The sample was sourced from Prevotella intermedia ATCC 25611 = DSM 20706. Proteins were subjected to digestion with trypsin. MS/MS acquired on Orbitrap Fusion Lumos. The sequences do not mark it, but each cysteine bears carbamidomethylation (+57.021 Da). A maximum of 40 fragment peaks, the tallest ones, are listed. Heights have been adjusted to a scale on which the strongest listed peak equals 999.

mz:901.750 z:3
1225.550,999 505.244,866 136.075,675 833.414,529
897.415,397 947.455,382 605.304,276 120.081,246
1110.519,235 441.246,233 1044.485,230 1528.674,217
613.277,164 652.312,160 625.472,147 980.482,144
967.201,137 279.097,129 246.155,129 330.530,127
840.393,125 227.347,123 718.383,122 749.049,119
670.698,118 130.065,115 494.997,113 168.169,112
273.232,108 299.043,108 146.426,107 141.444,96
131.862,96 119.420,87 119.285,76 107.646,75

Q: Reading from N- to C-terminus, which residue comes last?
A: Lysine [K].

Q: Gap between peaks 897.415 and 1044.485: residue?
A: With a residue mass of 147.068, phenylalanine (F) matches the gap of 147.070.

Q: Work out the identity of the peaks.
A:
505.244 y4
652.312 y5
840.393 y7
897.415 y8
1044.485 y9
605.304 b5
718.383 b6
833.414 b7
947.455 b8
1110.519 b9
1225.550 b10
613.277 b10++
441.246 y4-CH4SO
980.482 y9-CH4SO
1528.674 b13-H2O
279.097 int YD
120.081 Imm-F
136.075 Imm-Y

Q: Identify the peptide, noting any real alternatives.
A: RGYLDLDNYDYGTLFGTSFPM[+15.9949]NK (99%)